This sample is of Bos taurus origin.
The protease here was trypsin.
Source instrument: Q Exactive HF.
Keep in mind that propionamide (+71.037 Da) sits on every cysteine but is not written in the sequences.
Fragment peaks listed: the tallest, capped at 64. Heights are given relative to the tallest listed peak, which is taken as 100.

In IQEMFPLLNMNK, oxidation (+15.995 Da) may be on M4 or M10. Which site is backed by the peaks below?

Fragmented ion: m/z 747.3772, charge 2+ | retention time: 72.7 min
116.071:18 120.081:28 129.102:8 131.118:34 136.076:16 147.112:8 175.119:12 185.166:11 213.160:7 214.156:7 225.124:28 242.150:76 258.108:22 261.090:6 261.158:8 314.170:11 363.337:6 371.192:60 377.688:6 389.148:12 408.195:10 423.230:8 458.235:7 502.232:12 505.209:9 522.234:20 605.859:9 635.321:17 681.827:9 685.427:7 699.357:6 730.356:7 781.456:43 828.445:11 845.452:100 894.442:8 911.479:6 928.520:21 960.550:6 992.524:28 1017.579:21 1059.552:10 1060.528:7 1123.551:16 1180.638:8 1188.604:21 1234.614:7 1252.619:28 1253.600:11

The peptide is IQEMFPLLNM[Oxidation]NK; the site is M10. The site that agrees with y4+ at 522.234, y7+ at 845.452 and y8+ at 992.524 is M10 and not M4.

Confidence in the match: very high, 99%
Fragment ions: y1+ = 147.11, y2+ = 261.16, y3+ = 408.20, y4+ = 522.23, y5+ = 635.32, y7+ = 845.45, y7++ = 423.23, y8+ = 992.52, b2+ = 242.15, b3+ = 371.19, b4+ = 502.23, y1-H2O+ = 129.10, y4-CH4SO+ = 458.24, y4-NH3+ = 505.21, y7-CH4SO+ = 781.46, y8-CH4SO+ = 928.52, y10-CH4SO+ = 1188.60, y11-H2O++ = 681.83, b2-NH3+ = 225.12, a2+ = 214.16, int(QE) = 258.11, int(EM) = 261.09, int(QEM) = 389.15, Imm-F = 120.08